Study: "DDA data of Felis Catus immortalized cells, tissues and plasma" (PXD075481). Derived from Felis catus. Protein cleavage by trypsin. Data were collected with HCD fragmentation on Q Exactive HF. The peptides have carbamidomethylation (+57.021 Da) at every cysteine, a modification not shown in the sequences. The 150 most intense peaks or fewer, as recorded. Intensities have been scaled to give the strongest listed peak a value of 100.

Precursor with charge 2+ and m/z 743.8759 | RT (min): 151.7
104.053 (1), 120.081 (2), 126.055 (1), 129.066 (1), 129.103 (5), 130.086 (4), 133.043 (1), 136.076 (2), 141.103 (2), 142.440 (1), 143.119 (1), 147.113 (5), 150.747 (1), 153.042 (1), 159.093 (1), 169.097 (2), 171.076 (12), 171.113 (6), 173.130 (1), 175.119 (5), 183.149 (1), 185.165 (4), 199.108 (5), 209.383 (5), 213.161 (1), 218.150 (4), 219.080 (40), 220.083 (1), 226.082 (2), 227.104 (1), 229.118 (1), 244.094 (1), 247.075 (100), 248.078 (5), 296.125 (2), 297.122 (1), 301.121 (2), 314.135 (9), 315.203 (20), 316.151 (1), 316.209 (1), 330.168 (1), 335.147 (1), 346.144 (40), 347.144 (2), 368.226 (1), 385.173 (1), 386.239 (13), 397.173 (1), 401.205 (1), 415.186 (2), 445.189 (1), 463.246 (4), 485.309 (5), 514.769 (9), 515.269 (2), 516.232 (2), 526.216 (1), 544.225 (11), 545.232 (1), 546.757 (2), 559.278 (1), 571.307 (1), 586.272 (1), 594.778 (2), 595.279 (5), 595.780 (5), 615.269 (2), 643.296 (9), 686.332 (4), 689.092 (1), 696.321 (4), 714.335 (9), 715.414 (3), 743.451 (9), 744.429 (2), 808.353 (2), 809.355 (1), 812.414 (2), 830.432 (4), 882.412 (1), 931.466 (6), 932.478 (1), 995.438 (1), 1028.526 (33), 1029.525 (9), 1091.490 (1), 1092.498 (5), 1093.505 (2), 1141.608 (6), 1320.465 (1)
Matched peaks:
- immonium M, 104.053
- y1-H2O, 129.103
- y1-NH3, 130.086
- internal AP-CO, 141.103
- internal VA-CO, 143.119
- y1, 147.113
- internal AP, 169.097
- internal VA, 171.113
- internal VL-CO, 185.165
- internal PT, 199.108
- internal VL, 213.161
- y2, 218.150
- a2, 219.080
- a2 iso1, 220.083
- internal EV, 229.118
- b2, 247.075
- b2 iso1, 248.078
- internal PTD-H2O, 296.125
- internal PTD, 314.135
- y3, 315.203
- y3 iso1, 316.209
- internal TEV, 330.168
- b3, 346.144
- b3 iso1, 347.144
- y4, 386.239
- internal TEVA, 401.205
- internal PTDT, 415.186
- y5, 485.309
- y10++, 514.769
- y10++ iso1, 515.269
- internal PTDTE, 544.225
- internal PTDTE iso1, 545.232
- y11++, 571.307
- internal PTDTEV, 643.296
- y8-H2O, 812.414
- y8, 830.432
- y9, 931.466
- y9 iso1, 932.478
- y10, 1028.526
- y10 iso1, 1029.525
- y11, 1141.608
Assignment: DMVLPTDTEVAPAK (99%)
PTMs: none; Theoretical neutral mass: 1485.7385 Da; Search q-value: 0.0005; Organism: Felis catus; Precursor neutral mass: 1485.737 Da